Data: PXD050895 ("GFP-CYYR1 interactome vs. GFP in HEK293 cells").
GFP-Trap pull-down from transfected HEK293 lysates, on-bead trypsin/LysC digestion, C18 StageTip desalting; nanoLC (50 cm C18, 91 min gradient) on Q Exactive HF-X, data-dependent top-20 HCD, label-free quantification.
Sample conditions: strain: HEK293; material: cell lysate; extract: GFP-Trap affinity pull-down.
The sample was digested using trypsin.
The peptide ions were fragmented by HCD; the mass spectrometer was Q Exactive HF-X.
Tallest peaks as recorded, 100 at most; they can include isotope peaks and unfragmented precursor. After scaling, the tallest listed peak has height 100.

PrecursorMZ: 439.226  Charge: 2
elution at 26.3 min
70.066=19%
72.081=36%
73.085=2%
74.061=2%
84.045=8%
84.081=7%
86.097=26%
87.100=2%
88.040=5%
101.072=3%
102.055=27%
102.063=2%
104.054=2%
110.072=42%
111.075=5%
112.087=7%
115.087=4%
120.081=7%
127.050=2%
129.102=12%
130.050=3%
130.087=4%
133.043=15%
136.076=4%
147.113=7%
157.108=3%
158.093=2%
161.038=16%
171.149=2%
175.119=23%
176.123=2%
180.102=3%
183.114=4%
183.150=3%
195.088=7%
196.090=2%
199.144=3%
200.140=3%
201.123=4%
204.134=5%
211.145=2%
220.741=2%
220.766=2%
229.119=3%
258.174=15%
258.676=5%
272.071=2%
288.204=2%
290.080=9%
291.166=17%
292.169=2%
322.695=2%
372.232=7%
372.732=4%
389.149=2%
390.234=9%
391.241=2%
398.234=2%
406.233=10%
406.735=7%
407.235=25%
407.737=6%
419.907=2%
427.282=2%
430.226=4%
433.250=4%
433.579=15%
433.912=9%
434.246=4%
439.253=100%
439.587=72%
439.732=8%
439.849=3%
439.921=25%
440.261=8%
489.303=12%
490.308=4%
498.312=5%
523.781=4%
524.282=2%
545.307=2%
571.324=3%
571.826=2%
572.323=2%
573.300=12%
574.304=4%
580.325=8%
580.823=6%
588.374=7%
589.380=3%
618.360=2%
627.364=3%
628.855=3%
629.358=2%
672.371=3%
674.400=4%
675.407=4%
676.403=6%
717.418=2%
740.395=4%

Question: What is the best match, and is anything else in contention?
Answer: GCEVVVSGK - 0.99

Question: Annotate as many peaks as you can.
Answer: 147.113 is y1 +K | 204.134 is y2 +G | 291.166 is y3 +S | 390.234 is y4 +V | 489.303 is y5 +V | 588.374 is y6 +V | 717.418 is y7 +E | 161.038 is b2 +GC | 290.080 is b3 +E | 389.149 is b4 +V | 129.102 is y1-H2O | 130.087 is y1-NH3 | 272.071 is b3-H2O | 133.043 is a2 | 72.081 is imm V | 84.045 is imm E-H2O | 84.081 is imm K-NH3 | 102.055 is imm E | 73.085 is imm V isotope | 292.169 is y3 isotope | 391.241 is y4 isotope | 490.308 is y5 isotope | 589.380 is y6 isotope

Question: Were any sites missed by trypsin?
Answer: None present.